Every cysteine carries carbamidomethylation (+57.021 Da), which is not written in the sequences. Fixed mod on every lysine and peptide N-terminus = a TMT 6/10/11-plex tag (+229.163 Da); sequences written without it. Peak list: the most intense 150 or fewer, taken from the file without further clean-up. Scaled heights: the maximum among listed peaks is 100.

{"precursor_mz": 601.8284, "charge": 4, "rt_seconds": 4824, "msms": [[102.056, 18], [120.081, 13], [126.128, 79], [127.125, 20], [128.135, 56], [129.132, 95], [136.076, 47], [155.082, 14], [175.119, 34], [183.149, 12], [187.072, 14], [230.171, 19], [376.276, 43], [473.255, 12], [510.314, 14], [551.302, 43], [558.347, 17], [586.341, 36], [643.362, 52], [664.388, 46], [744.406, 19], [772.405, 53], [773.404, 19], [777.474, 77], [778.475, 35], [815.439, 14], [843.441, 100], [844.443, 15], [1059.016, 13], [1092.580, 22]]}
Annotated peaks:
175.119 y1
510.314 y4
777.474 y7
1092.580 y10
473.255 b3
586.341 b4
643.362 b5
772.405 b6
843.441 b7
558.347 a4
744.406 a6
155.082 int PG
187.072 int GE
102.056 immonium E
230.171 cleaved tag
126.128 reporter
127.125 reporter
128.135 reporter
129.132 reporter
773.404 b6 isotope
778.475 y7 isotope
844.443 b7 isotope
Top hit: EGGLGEAVLSAVGEEPGIVVHR (highly likely, 90%)
Modified residues: only the fixed ones; Chemical formula: C102[13C]4H175N28[15N]O34; Calculated monoisotopic mass: 2403.2961 Da; Error: -4.8 ppm; Backbone bonds with an ion: 9 of 21; Protein match: transketolase (tktb, Q6PHI8); Residues: 568-589; Protein's organism: Danio rerio; Precursor neutral mass: 2403.284 Da

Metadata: The sample was sourced from Danio rerio. Sample details: material: testis; time: 21 days exposure. The sample was digested using trypsin. Instrument | Q Exactive.